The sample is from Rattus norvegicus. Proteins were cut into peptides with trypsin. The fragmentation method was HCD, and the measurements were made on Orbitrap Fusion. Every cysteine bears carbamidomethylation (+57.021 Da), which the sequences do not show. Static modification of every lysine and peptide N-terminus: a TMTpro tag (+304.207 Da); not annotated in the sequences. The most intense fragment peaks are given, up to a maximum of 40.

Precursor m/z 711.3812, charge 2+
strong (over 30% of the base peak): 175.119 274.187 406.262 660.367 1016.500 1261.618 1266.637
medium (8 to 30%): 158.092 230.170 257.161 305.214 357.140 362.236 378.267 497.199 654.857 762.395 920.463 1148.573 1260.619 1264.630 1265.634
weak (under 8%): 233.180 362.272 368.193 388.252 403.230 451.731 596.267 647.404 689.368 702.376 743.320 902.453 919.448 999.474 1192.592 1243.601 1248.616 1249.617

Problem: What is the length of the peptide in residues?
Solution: The peptide has 11 residues.

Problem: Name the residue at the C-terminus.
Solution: It is arginine (R).

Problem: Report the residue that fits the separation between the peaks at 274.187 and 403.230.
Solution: That is a gap of 129.043, so it matches glutamate (E) (residue mass 129.043).

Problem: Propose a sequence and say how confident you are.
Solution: {"TPGSDGTVEVR": "very high"}

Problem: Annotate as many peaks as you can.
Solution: 158.092: y1-17, 175.119: y1, 257.161: y2-17, 274.187: y2, 305.214: tag ion, 357.140: int PGSD, 378.267: a1, 403.230: y3, 406.262: b1, 660.367: y6, 702.376: parent-18(2+), 762.395: b5, 902.453: b7-18, 919.448: y9, 920.463: b7, 999.474: y10-17, 1016.500: y10, 1148.573: b9

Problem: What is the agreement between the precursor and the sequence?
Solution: Theoretical m/z 711.3814; mass error -0.3 ppm.

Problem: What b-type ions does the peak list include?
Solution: b1, b5, b7 and b9.

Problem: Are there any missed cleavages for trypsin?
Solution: No missed sites.